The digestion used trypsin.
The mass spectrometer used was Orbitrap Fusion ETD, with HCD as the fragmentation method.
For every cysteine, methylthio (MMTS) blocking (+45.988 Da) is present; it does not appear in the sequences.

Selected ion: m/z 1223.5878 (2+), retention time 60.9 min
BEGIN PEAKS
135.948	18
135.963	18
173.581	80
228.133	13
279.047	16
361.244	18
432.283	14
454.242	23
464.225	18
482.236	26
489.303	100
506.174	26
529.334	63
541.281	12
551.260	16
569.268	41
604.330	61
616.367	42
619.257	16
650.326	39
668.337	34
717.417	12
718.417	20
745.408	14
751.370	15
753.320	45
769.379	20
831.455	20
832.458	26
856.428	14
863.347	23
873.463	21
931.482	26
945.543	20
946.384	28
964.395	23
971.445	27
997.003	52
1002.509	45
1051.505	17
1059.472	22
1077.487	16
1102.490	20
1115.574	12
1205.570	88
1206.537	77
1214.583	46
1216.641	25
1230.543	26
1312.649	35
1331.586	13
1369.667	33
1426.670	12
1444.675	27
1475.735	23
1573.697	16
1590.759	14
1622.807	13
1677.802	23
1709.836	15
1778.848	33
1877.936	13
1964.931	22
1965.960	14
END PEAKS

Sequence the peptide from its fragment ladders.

Converting the precursor at m/z 1223.5878 (2+) to neutral mass gives 2445.161 Da.

We read the y series from the C-terminus, starting from water plus a proton (19.018):
y ion 432.283: +413.265 = a gap, left open
y ion 529.334: +97.051 = P
y ion 616.367: +87.033 = S
y ion 745.408: +129.041 = E
y ion 873.463: +128.055 = Q
y ion 1002.509: +129.046 = E
y ion 1216.641: +214.132 = a gap that could be L/I + T
y ion 1475.735: +259.094 = a gap that could be M + Q
y ion 1590.759: +115.024 = D
y ion 1677.802: +87.043 = S
y ion 1778.848: +101.046 = T
y ion 1877.936: +99.088 = V
Subtracting the last y ion from MH+: 568.23 = a gap, left open

b series, read from the N-terminus, beginning at a proton (1.007):
b ion 482.236: +481.229 = a gap, left open
b ion 569.268: +87.032 = S
b ion 668.337: +99.069 = V
b ion 769.379: +101.042 = T
b ion 971.445: +202.066 = a gap that could be A + M, or D + S
b ion 1102.490: +131.045 = M
b ion 1230.543: +128.053 = Q
b ion 1331.586: +101.043 = T
b ion 1444.675: +113.089 = L/I

Partial sequence: <gap 481.229>SVTSDMQTLEQESP<gap 413.265>. L is written for L/I.

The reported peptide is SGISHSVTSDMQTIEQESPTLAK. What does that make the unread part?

- SGISH: calculated 481.228, observed 481.229
- TLAK: calculated 413.264, observed 413.265
Calculated mass 2445.169 Da; observed 2445.161 Da.

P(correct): 99%
Fragment annotation:
432.283	y4
529.334	y5
616.367	y6
745.408	y7
873.463	y8
1002.509	y9
1216.641	y11
1475.735	y13
1590.759	y14
1677.802	y15
1778.848	y16
1877.936	y17
1964.931	y18
1051.505	y19(2+)
482.236	b5
569.268	b6
668.337	b7
769.379	b8
971.445	b10
1102.490	b11
1230.543	b12
1331.586	b13
1444.675	b14
1573.697	b15
464.225	b5-18
551.260	b6-18
650.326	b7-18
751.370	b8-18
1426.670	b14-18
454.242	a5
1214.583	p-18(2+)